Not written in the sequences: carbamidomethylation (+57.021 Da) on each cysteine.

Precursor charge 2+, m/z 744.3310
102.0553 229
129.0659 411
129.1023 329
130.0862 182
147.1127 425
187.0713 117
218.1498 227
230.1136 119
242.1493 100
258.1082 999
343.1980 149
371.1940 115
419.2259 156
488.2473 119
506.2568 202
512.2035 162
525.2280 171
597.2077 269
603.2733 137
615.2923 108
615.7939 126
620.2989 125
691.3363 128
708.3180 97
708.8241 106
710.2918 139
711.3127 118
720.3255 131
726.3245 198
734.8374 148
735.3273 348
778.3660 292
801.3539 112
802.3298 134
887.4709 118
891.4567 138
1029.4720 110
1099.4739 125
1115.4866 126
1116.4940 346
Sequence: AGEISDLSANSGGSAK with an aluminium ion in place of three protons (+23.958 Da); the site is not settled 0.90
From protein: Sodium/potassium-transporting ATPase subunit gamma (Fxyd2, Q04646) | Residues: 2-17 | Taxon: Mus musculus | Measured neutral mass: 1486.647 Da
Matched peaks:
102.0553 229 immonium E
129.0659 411 b(2)+
129.1023 329 y(1)-H2O+
130.0862 182 y(1)-NH3+
147.1127 425 y(1)+
187.0713 117 internal GE
218.1498 227 y(2)+
230.1136 119 a(3)+
242.1493 100 ?
258.1082 999 b(3)+
343.1980 149 a(4)+
371.1940 115 b(4)+
419.2259 156 y(5)+
488.2473 119 y(6)-H2O+
506.2568 202 y(6)+
512.2035 162 ?
525.2280 171 ?
597.2077 269 b(6)+
603.2733 137 y(7)-NH3+
615.2923 108 ?
615.7939 126 ?
620.2989 125 y(7)+
691.3363 128 y(8)+
708.3180 97 ?
708.8241 106 ?
710.2918 139 b(7)+
711.3127 118 ?
720.3255 131 ?
726.3245 198 ?
734.8374 148 ?
735.3273 348 precursor-H2O++
778.3660 292 y(9)+
801.3539 112 ?
802.3298 134 ?
887.4709 118 ?
891.4567 138 y(10)+
1029.4720 110 ?
1099.4739 125 ?
1115.4866 126 ?
1116.4940 346 ?

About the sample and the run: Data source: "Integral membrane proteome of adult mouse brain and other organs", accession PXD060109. Taxon: Mus musculus. Conditions of this sample: genotype: wild type; material: kidney; extract: integral membrane fraction (carbonate-extracted); time: adult. Cleaved with trypsin.